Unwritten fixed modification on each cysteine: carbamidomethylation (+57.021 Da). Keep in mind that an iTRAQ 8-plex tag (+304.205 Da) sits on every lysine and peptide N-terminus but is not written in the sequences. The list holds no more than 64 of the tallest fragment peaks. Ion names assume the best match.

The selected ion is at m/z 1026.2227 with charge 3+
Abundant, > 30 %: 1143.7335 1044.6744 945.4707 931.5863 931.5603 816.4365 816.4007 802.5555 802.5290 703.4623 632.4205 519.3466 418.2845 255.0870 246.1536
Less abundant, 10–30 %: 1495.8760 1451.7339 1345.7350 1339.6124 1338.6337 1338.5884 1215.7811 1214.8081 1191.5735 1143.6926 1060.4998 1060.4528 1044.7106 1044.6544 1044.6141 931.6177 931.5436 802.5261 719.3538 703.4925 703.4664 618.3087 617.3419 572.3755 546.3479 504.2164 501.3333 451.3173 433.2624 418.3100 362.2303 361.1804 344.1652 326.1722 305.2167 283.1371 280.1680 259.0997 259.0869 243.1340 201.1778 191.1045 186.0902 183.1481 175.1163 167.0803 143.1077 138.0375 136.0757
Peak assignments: {"175.1163": "y1", "246.1536": "y2", "361.1804": "y3", "618.3087": "y6", "719.3538": "y7", "816.4365": "y8", "945.4707": "y9", "1060.4998": "y10", "1338.5884": "y12", "519.3466": "b2", "632.4205": "b3", "703.4664": "b4", "802.5290": "b5", "931.5863": "b6", "1044.6544": "b7", "1143.7335": "b8", "501.3333": "b2-H2O", "1495.8760": "b12-NH3", "283.1371": "internal ANP"}
Proposed sequence: LTIAVELVANPSIIFMDEPTSGLDAR, 99%
Modified residues: only the fixed ones
Monoisotopic mass: 3075.6469 Da
Intensity explained: 39%
Bond coverage: 16 of 25
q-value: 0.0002
Residues whose order the peaks leave open: L1-T2, A9-I14, F15-M16, S21-L23

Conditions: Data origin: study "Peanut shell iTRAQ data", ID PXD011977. This one is from Arachis hypogaea. Recorded for this sample: run type: fraction series; material: shell; extract: high-pH reversed-phase peptide fraction; itraq channels: mixed treatment conditions. Digestion protease: trypsin. What were the spectra measured on? TripleTOF 5600.